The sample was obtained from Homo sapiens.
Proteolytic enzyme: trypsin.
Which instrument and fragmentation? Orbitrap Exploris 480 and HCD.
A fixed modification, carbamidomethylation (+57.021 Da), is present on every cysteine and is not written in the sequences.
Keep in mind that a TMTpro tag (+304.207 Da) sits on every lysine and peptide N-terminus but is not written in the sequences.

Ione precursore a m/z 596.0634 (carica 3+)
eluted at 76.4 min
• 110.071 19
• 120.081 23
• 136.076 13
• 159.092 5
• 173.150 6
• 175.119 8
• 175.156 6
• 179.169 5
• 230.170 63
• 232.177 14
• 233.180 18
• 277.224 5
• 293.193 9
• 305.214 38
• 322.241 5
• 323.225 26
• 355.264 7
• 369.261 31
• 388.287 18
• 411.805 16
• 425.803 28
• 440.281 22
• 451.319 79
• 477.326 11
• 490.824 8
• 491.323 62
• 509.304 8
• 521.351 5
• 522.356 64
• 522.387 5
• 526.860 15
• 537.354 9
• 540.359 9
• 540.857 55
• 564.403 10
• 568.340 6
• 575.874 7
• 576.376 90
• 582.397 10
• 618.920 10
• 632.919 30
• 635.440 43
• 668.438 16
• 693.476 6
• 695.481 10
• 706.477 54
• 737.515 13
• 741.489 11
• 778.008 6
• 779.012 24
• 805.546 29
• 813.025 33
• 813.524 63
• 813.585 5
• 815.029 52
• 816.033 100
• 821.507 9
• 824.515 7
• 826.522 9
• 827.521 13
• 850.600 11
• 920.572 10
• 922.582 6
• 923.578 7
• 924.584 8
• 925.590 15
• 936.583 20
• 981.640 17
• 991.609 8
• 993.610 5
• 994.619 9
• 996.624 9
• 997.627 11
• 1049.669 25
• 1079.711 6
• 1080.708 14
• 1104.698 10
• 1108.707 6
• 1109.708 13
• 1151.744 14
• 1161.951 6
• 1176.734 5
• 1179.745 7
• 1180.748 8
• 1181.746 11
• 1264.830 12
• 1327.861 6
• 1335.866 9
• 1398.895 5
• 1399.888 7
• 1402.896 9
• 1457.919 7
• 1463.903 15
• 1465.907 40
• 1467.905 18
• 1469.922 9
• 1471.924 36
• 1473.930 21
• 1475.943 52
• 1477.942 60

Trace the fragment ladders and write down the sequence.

Precursor: m/z 596.0634; charge: 3+; neutral mass: 1785.168 Da.

y ladder, read from the C-terminal end, beginning with water plus a proton (19.018):
y1 451.319: +432.301 = K(+304.21)
y2 522.356: +71.037 = A
y3 635.440: +113.084 = L/I
y4 706.477: +71.037 = A
y5 805.546: +99.069 = V
y6 936.583: +131.037 = M
y7 1049.669: +113.086 = L/I
Delta (MH+ - last y): 736.51 = K(+304.21) with the terminal +304.21

b ions: N-terminus first, starting mass one proton (1.007):
b1 737.515: +736.508 = K(+304.21) with the terminal +304.21
b2 850.600: +113.085 = L/I
b3 981.640: +131.040 = M
b4 1080.708: +99.068 = V
b5 1151.744: +71.036 = A
b6 1264.830: +113.086 = L/I
b7 1335.866: +71.036 = A
Remainder from the last b ion to MH+ minus water: 432.30 = K(+304.21)

We match the spectrum to KLMVALAK, calculated mass 1785.173 Da. These steps cannot tell L from I.

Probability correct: 99%
Ion assignments: b5(2+) (576.376), y1 (451.319), y2 (522.356), b3(2+) (491.323), b4(2+) (540.857), y4 (706.477), y3 (635.440), whole tag (305.214), b1(2+) (369.261), b6(2+) (632.919), y5 (805.546), b2(2+) (425.803), y7 (1049.669), y6 (936.583), b3 (981.640), b7(2+) (668.438), b5 (1151.744), b4 (1080.708), b1 (737.515), b6 (1264.830), b2 (850.600), b7 (1335.866)